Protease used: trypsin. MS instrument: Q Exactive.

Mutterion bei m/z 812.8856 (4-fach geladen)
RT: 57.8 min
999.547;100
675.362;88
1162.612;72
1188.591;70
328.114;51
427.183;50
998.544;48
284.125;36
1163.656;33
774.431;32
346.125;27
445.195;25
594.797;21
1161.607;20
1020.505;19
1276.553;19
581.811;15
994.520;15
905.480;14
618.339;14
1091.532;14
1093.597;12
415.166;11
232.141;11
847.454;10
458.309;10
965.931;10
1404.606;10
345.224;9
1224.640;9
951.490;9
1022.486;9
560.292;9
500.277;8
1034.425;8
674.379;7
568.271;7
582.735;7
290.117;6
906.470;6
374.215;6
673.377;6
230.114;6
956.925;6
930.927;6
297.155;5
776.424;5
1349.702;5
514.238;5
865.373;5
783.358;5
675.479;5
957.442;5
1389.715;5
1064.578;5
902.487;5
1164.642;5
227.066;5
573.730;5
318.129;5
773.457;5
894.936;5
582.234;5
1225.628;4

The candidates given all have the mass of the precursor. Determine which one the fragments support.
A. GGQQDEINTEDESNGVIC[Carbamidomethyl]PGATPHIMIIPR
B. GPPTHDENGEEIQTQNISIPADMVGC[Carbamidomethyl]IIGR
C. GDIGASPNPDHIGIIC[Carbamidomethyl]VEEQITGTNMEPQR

Option B.

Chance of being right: 99%
Fragment matches:
232.141: y2+
345.224: y3+
458.309: y4+
618.339: y5+
675.362: y6+
774.431: y7+
905.480: y8+
1020.505: y9+
1091.532: y10+
1188.591: y11+
594.797: y11++
1034.425: b10+
582.234: b11++
1276.553: b12+
1404.606: b13+
930.927: b17++
573.730: b11-NH3++
865.373: b16-H2O++
965.931: b18-NH3++
1022.486: b19-NH3++
284.125: int. PAD
415.166: int. PADM
514.238: int. PADMV
582.735: b11++ M+1